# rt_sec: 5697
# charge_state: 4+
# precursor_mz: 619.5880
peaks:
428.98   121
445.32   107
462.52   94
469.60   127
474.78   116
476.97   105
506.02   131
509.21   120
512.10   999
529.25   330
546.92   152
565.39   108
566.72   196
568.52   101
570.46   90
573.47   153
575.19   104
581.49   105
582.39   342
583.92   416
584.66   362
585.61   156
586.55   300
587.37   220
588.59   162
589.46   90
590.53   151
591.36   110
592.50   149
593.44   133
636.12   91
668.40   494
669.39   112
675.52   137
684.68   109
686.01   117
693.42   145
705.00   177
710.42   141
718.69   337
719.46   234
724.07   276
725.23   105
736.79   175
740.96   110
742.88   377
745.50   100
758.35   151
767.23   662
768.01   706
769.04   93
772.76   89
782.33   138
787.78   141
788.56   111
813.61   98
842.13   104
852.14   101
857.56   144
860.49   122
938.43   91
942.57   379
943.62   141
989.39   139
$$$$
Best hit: IK(+8)LK(+8)GTVGEPTYDAEFQHFLR(+10)
Probability correct: 0.99
Bond coverage: 12 of 20; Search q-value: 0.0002; Taxon: Homo sapiens; Measured neutral mass: 2474.323 Da; Order not fixed by the main ion series: I1-K2, L3-V7, Y12-D13, F19-R21
Annotation: y3 (445.32), y4 (582.39), y5 (710.42), y6 (857.56), y8^2 (529.25), y10^2 (668.40), y11^2 (718.69), y12^2 (767.23), y12^3 (512.10), y14^2 (860.49), y19^3 (742.88), b8 (813.61), b9 (942.57), b14^2 (745.50), b9 isotope (943.62)

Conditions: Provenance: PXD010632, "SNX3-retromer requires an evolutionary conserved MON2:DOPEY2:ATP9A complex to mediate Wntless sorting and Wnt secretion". Source species: Homo sapiens. Protein cleavage by trypsin. Fragment spectra were generated by CID and measured on LTQ Orbitrap Velos. Fragments were measured at unit resolution, so match them within 0.5 m/z.